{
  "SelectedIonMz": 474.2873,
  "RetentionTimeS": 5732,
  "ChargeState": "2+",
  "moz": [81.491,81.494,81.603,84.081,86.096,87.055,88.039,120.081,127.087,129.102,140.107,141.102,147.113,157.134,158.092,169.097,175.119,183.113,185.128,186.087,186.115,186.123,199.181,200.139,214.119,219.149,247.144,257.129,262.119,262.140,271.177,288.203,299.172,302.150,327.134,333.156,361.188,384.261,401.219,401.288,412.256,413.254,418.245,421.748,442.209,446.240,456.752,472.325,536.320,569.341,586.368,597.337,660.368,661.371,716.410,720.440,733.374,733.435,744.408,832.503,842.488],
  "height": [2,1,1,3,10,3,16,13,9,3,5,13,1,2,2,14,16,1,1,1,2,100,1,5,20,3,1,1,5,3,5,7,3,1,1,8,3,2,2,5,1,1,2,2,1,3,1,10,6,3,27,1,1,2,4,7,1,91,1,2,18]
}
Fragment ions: {"y1+ +R": 175.119, "y2+ +L": 288.203, "y4+ +TF": 536.320, "y5+ +K[Propionyl]": 720.440, "b3+ +NLK[Propionyl]": 412.256, "b5+ +TF": 660.368, "y1-NH3+": 158.092, "y2-NH3+": 271.177, "y3-NH3+": 418.245, "a1+": 87.055, "a2+": 200.139, "a3+": 384.261, "immonium L/I": 86.096, "immonium F": 120.081}
Call: NLK[Propionyl]TFLR - 0.50 / GLGATFILR - 0.05
The evidence is split between these peptides.

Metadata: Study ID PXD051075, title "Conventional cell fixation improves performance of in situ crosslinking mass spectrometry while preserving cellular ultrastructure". The study covers Escherichia coli and Homo sapiens. The sample: strain: A549; material: cells; treatment: 4% formaldehyde fixation; dose: 1 mM labeling reagent; time: 30 min labeling; medium: Ham's F-12K with 10% FBS. Protease used: trypsin. The peptide ions were fragmented by HCD; the mass spectrometer was Orbitrap Eclipse.